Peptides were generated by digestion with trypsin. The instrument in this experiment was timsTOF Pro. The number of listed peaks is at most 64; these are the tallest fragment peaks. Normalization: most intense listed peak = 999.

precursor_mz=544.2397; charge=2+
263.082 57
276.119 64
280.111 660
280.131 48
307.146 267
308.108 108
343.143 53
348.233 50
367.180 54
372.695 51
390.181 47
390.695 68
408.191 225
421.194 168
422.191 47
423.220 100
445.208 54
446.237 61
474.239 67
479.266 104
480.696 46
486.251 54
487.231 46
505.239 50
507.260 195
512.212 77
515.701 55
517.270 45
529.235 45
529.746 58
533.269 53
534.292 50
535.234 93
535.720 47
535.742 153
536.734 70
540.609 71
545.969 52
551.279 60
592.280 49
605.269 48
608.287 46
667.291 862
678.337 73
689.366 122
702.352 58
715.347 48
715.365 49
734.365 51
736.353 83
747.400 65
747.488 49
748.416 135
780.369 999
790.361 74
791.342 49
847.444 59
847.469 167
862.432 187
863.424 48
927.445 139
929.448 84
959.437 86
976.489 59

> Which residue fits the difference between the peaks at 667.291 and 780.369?
The gap is 113.078, which matches leucine or isoleucine (L/I), residue mass 113.084.

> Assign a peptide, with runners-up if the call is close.
C[+57.0215]FLC[+57.0215]VTC[+57.0215]K (prob. 99%)

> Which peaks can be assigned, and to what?
280.111 = a2 | 307.146 = y2 | 308.108 = b2 | 390.181 = y3-H2O | 390.695 = y6²⁺ | 408.191 = y3 | 421.194 = b3 | 474.239 = internal-LC[+57.0215]VT | 507.260 = y4 | 535.234 = precursor-H2O²⁺ | 535.720 = precursor-NH3²⁺ | 667.291 = y5 | 780.369 = y6 | 927.445 = y7

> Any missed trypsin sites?
None were missed.

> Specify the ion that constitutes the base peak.
The annotation at m/z 780.369 is y6, which stands for the last 6 residues (LCVTCK), charge 1+.